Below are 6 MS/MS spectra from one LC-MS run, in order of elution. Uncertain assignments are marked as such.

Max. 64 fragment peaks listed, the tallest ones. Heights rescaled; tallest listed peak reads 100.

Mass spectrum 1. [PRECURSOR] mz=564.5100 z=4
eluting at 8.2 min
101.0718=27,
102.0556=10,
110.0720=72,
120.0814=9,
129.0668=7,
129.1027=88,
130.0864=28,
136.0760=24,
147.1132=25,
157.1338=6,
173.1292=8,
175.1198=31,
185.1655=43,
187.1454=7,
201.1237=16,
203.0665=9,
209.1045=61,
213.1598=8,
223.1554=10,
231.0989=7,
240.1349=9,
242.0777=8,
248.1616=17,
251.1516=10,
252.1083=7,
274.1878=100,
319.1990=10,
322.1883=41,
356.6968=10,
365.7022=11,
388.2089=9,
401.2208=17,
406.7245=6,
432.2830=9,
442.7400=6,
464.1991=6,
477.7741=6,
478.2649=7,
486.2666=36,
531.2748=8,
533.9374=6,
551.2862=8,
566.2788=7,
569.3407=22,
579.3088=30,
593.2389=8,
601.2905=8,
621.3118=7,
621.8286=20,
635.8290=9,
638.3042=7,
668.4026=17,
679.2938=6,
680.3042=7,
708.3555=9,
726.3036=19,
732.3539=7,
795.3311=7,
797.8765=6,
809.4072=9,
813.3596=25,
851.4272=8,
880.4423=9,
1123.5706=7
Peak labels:
147.1132  y1 +K
248.1616  y2 +T
319.1990  y3 +A
432.2830  y4 +I
569.3407  y5 +H
477.7741  y9²⁺
621.3118  y12²⁺ +N(deam)GD
209.1045  b2 +AH
322.1883  b3 +L
726.3036  b7
464.1991  b9²⁺ +SN
129.1027  y1-H2O
130.0864  y1-NH3
795.3311  b8-H2O
101.0718  immonium Q
110.0720  immonium H
Shortlist:
* AHLSSDDSNSN(deam)GDSAQVHIATK (80%)
* AHLSSDDSNSNGDSAQ(deam)VHIATK (15%)
Measured neutral mass: 2254.011 Da

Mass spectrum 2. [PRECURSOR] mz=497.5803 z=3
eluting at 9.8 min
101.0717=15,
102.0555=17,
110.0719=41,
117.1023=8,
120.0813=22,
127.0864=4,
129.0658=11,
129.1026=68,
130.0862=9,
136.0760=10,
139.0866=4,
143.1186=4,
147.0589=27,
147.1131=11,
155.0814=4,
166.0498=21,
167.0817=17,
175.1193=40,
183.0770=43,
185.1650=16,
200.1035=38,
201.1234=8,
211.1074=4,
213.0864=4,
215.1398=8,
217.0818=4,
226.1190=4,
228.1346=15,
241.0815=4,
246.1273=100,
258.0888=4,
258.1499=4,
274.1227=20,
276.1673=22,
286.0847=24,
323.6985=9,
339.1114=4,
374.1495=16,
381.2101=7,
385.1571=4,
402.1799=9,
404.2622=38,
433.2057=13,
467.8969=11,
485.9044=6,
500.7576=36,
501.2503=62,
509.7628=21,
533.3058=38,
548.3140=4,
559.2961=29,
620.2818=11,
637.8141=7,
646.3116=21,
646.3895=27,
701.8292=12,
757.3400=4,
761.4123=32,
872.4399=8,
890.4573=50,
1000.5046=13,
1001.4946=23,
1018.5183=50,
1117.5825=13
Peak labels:
175.1193  y1 +R
276.1673  y2 +T
404.2622  y3 +K
533.3058  y4 +E
646.3895  y5 +L
323.6985  y5²⁺
761.4123  y6 +D
381.2101  y6²⁺
890.4573  y7 +E
1018.5183  y8 +Q
509.7628  y8²⁺
1117.5825  y9 +V
559.2961  y9²⁺
374.1495  b3 +(carb)-AQM
258.1499  y4-H2O²⁺
1000.5046  y8-H2O
1001.4946  y8-NH3
500.7576  y8-H2O²⁺
501.2503  y8-NH3²⁺
228.1346  VQ internal
101.0717  immonium Q
102.0555  immonium E
Shortlist:
* (carb)-AQMVQEDLEKTR (99%)
Calculated mass: 1489.7195 Da
Matched intensity: 47%
Measured neutral mass: 1489.719 Da

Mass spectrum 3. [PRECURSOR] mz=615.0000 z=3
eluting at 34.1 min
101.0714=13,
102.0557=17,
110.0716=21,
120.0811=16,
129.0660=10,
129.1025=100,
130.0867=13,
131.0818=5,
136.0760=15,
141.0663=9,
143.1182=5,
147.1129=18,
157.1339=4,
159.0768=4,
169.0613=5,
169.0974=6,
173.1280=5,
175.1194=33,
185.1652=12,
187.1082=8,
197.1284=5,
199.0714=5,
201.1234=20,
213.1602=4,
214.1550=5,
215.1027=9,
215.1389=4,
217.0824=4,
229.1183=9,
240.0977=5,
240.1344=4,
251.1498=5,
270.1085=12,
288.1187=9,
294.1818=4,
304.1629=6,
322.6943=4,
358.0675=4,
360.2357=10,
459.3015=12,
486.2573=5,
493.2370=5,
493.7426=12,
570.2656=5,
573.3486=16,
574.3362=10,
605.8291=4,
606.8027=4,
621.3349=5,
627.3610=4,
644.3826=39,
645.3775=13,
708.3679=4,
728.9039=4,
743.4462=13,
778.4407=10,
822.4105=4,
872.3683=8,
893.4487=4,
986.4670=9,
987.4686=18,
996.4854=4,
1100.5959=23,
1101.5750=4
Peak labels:
175.1194  y1 +R
360.2357  y3 +GK
459.3015  y4 +V
573.3486  y5 +N
644.3826  y6 +A
322.6943  y6²⁺
743.4462  y7 +V
1100.5959  y10 +N(deam)EI
728.9039  y13²⁺ +EVK
778.4407  y14²⁺ +V
159.0768  b2 +AS
288.1187  b3 +E
987.4686  b9
627.3610  y6-NH3
141.0663  b2-H2O
270.1085  b3-H2O
131.0818  a2
486.2573  KN(deam)EI internal
102.0557  immonium E
Shortlist:
* ASEVEVKN(deam)EIVANVGKR (99%)
Calculated mass: 1841.9847 Da
Matched intensity: 36%
Measured neutral mass: 1841.978 Da

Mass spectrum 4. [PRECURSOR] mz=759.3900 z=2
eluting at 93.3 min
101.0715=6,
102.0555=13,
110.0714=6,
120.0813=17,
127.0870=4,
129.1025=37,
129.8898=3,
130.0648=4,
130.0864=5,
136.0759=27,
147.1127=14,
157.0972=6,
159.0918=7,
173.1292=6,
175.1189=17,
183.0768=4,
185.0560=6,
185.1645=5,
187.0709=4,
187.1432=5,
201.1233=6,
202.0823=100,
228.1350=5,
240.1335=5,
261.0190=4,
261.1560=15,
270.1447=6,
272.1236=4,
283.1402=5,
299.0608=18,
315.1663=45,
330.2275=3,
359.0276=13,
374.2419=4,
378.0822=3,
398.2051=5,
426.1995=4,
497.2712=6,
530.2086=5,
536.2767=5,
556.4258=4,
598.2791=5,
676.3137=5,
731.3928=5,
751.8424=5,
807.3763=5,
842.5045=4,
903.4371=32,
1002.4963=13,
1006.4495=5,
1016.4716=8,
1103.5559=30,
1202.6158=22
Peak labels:
147.1127  y1 +K
261.1560  y2 +N
374.2419  y3 +I
731.3928  y6 +VEE
903.4371  y8 +GD
1103.5559  y10 +TV
1202.6158  y11 +V
202.0823  b2 +SN
315.1663  b3 +I
129.1025  y1-H2O
130.0864  y1-NH3
185.0560  b2-NH3
497.2712  b5-H2O
157.0972  VG internal
173.1292  VT-CO internal
201.1233  VT internal
228.1350  NI internal
272.1236  VGD internal
102.0555  immonium E
Shortlist:
* SNIVTVGDVEEINK with an M+1 precursor (90%)
Calculated mass: 1515.7781 Da
Matched intensity: 60%
Measured neutral mass: 1516.765 Da (M+1 peak)

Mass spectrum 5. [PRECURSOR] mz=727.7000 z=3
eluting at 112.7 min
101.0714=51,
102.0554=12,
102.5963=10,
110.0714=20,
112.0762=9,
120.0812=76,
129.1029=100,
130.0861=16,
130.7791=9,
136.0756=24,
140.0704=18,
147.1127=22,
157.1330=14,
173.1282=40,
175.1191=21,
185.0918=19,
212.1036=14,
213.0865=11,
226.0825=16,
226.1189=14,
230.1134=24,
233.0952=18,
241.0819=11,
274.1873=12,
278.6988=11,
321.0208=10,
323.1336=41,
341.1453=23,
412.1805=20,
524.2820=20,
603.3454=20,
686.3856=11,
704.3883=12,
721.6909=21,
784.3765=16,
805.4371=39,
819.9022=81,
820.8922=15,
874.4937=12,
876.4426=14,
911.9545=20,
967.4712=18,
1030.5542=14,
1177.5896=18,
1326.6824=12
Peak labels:
175.1191  y1 +R
603.3454  y5
704.3883  y6 +T
805.4371  y7 +T
1177.5896  y10 +EDK
784.3765  y13²⁺ +DQF
819.9022  y14²⁺ +A
876.4426  y15²⁺ +L
911.9545  y16²⁺ +A
230.1134  b2 +QT
686.3856  y6-H2O
1030.5542  y9-H2O
967.4712  y17-NH3²⁺
212.1036  b2-H2O
213.0865  b2-NH3
341.1453  b3-NH3
412.1805  b4-NH3
524.2820  b5-H2O
101.0714  a1
721.6909  parent-NH3³⁺
102.0554  immonium E
120.0812  immonium F
Shortlist:
* QTQALADQFEDKTTSVLER with an M+1 precursor (90%)
Calculated mass: 2179.0757 Da
Matched intensity: 54%
Measured neutral mass: 2180.078 Da (M+1 peak)

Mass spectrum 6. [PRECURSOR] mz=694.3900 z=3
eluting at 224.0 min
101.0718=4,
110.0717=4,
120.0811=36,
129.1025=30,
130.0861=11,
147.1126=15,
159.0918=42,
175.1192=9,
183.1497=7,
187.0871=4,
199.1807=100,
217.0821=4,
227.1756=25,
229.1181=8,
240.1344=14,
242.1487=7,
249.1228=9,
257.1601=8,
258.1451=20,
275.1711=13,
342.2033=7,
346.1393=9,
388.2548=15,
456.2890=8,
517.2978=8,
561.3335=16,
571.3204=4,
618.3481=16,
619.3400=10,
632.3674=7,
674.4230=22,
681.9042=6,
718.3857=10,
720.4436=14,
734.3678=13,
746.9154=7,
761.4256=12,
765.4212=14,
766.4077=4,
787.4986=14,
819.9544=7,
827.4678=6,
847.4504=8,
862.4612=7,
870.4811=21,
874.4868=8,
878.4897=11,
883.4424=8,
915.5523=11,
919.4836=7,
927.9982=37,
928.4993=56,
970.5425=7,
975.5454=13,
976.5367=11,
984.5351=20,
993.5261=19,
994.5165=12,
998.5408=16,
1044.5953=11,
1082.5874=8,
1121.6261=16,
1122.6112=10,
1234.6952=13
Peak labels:
147.1126  y1 +K
275.1711  y2 +Q
388.2548  y3 +L
517.2978  y4 +E
618.3481  y5 +T
765.4212  y6 +F
878.4897  y7 +L
993.5261  y8 +D
1121.6261  y9 +K
1234.6952  y10 +L
681.9042  y11²⁺ +K
819.9544  y13²⁺ +FE
870.4811  y14²⁺ +T
927.9982  y15²⁺ +D
984.5351  y16²⁺ +L
227.1756  b2 +IL
342.2033  b3 +D
847.4504  b7
129.1025  y1-H2O
130.0861  y1-NH3
257.1601  y2-H2O
258.1451  y2-NH3
919.4836  y15-NH3²⁺
975.5454  y16-H2O²⁺
199.1807  a2
217.0821  DT internal
229.1181  LD internal
242.1487  LQ internal
249.1228  TF internal
101.0718  immonium Q
120.0811  immonium F
928.4993  y15²⁺ 13C
Shortlist:
* ILDTFEKLKDLFTELQK (99%)
Calculated mass: 2080.1456 Da
Matched intensity: 63%
Measured neutral mass: 2080.148 Da

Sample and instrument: The sample is from Homo sapiens. The sample: material: peripheral blood mononuclear cells; treatment: inflammatory stimulation plus dexamethasone; extract: cytoplasmic proteins. Digest: trypsin. The data were collected using HCD fragmentation.